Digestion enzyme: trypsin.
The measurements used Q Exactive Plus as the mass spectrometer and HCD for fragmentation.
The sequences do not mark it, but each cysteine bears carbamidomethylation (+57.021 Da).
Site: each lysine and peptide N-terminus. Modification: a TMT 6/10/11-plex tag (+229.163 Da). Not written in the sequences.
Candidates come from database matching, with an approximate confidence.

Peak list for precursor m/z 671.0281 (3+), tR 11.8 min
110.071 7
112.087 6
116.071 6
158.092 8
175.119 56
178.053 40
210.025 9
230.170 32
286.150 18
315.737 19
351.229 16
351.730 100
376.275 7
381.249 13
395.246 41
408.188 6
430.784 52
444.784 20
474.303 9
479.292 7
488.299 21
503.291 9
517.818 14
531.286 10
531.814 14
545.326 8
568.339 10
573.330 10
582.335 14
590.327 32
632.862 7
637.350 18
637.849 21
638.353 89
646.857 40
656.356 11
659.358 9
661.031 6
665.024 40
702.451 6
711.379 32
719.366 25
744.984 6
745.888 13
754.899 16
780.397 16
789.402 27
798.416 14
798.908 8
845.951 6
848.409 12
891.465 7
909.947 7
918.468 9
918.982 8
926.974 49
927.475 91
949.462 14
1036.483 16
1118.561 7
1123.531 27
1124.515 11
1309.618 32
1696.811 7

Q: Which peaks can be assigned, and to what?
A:
y1 +R: 175.119
y4 +SLQ: 503.291
y5 +S: 590.327
y6 +E: 719.366
y7 +E: 848.409
y8 +T: 949.462
y9 +S: 1036.483
y10 +S: 1123.531
y12 +SV: 1309.618
b2 +KD: 702.451
b2++: 351.730
b3++ +S: 395.246
b4++ +V: 444.784
b5++ +S: 488.299
b6++ +S: 531.814
b7++ +T: 582.335
b8++ +E: 646.857
b9++ +E: 711.379
b10++ +S: 754.899
b11++ +S: 798.416
b13++ +LQ: 918.982
y1-NH3: 158.092
y2-NH3: 286.150
b5-H2O++: 479.292
b7-H2O++: 573.330
b8-H2O++: 637.849
b8-NH3++: 638.353
b10-H2O++: 745.888
b11-H2O++: 789.402
b12-H2O++: 845.951
prec-H2O+++: 665.024
imm. R-NH3: 112.087
tag ion: 230.170

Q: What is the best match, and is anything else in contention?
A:
- KDSVSSTEESSLQR: secure, 99%